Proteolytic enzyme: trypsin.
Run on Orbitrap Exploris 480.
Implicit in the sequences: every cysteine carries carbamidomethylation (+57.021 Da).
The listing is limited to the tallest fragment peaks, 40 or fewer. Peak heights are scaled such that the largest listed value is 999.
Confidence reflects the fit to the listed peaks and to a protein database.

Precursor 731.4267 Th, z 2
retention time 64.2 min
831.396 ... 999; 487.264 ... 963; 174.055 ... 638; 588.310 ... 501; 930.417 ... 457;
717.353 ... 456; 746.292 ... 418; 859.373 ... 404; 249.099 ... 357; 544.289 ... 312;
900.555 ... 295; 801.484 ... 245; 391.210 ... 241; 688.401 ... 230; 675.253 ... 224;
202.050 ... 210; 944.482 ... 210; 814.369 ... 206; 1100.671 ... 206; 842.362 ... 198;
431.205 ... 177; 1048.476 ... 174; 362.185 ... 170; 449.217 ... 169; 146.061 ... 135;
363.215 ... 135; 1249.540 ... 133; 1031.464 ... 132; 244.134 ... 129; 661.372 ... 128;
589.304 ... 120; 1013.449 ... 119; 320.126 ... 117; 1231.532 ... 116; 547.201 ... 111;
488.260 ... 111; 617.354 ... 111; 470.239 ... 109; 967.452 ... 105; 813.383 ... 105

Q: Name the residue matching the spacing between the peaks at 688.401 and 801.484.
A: The separation is 113.083, consistent with leucine or isoleucine (L/I) at residue mass 113.084.

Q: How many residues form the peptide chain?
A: Number of residues: 14.

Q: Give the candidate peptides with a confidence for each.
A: (pyro)-QHLSIVLAAGQTIK, 99%

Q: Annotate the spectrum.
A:
mz,ion
688.401,y7
801.484,y8
900.555,y9
1100.671,y11
249.099,b2
362.185,b3
449.217,b4
661.372,b6
431.205,b4-H2O
544.289,b5-H2O

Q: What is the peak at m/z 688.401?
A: Assignment for m/z 688.401: y7, i.e. the last 7 residues (AAGQTIK), charge 1+.

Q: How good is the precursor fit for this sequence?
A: The calculated m/z equals 731.4248; accordingly, the error equals +2.6 ppm.

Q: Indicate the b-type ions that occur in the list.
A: b2, b3, b4 and b6.